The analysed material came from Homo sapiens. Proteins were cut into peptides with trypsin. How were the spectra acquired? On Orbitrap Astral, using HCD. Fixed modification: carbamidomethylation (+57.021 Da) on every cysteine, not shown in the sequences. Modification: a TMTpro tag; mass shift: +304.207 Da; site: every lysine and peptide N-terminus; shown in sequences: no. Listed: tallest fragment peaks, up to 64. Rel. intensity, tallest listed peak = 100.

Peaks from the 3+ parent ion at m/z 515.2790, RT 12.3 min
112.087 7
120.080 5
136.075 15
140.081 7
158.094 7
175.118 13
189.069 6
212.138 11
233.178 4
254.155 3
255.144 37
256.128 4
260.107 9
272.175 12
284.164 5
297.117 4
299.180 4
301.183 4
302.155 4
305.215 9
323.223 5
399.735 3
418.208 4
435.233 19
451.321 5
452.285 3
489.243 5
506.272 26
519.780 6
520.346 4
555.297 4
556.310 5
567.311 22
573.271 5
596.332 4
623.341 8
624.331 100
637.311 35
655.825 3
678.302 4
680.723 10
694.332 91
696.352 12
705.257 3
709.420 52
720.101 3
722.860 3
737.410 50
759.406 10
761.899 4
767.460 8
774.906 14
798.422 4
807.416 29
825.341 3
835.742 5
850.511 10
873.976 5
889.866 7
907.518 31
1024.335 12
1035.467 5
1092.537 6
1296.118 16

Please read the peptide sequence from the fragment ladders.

Precursor m/z = 515.2790, charge = 3+, neutral mass = 1542.815 Da.

y ions: C-terminus first, starting mass water plus a proton (19.018):
y1 175.118: +156.100 = R
y2 272.175: +97.057 = P
y3 435.233: +163.058 = Y
y4 506.272: +71.039 = A
y5 637.311: +131.039 = M
y6 694.332: +57.021 = G
y7 807.416: +113.084 = L/I
y ion 1092.537: +285.121 = a gap, not read here
From the last y ion to the intact peptide (MH+): 451.29 = F with the terminal +304.21

Take a proton (1.007) as the start and read the b series from the N-terminus:
b1 452.285: +451.278 = F with the terminal +304.21
b2 567.311: +115.026 = D
b3 624.331: +57.020 = G
b4 737.410: +113.079 = L/I
b5 850.511: +113.101 = L/I
b6 907.518: +57.007 = G

FDGILGMAYPR is the matched peptide, and its calculated mass is 1542.819 Da. Caveat: nothing in these steps tells L from I.

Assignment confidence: confident, 99%
Peak labels: b3 = 624.331 | y6 = 694.332 | a4 = 709.420 | b4 = 737.410 | y2-NH3 = 255.144 | y5 = 637.311 | b6 = 907.518 | y7 = 807.416 | y4 = 506.272 | b2 = 567.311 | y3 = 435.233 | Y immonium = 136.075 | y1 = 175.118 | y2 = 272.175 | b5 = 850.511 | intact tag = 305.215 | GMA internal = 260.107 | R-NH3 immonium = 112.087 | y1-NH3 = 158.094 | GM internal = 189.069 | y10 = 1092.537 | F immonium = 120.080 | y4-NH3 = 489.243 | y3-NH3 = 418.208 | a3 = 596.332 | b1 = 452.285